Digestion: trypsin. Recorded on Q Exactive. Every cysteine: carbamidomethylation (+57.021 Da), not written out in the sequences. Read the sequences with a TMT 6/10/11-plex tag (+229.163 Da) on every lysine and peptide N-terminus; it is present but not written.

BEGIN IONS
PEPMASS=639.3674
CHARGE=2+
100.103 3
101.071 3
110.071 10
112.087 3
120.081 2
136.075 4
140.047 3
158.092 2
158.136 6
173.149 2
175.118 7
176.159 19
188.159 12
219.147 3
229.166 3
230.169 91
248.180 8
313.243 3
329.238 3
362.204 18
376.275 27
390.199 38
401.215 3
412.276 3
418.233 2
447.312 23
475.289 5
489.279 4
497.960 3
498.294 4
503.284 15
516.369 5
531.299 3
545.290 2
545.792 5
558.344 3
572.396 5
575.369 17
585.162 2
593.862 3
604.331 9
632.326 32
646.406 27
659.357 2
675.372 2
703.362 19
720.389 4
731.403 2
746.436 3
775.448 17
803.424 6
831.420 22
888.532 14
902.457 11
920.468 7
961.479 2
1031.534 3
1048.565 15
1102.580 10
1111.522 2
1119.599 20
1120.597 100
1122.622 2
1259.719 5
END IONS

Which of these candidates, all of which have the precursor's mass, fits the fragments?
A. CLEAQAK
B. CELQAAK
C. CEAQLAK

A; CLEAQAK. Counting the matched b and y ions gives 12 for A, 8 for B and 6 for C.

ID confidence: 99%
Interpreted peaks: 376.28 y1, 447.31 y2, 575.37 y3, 646.41 y4, 775.45 y5, 888.53 y6, 390.20 b1, 503.28 b2, 632.33 b3, 703.36 b4, 831.42 b5, 902.46 b6, 558.34 y3-NH3, 362.20 a1, 475.29 a2, 604.33 a3, 675.37 a4, 803.42 a5, 101.07 immonium Q, 230.17 tag ion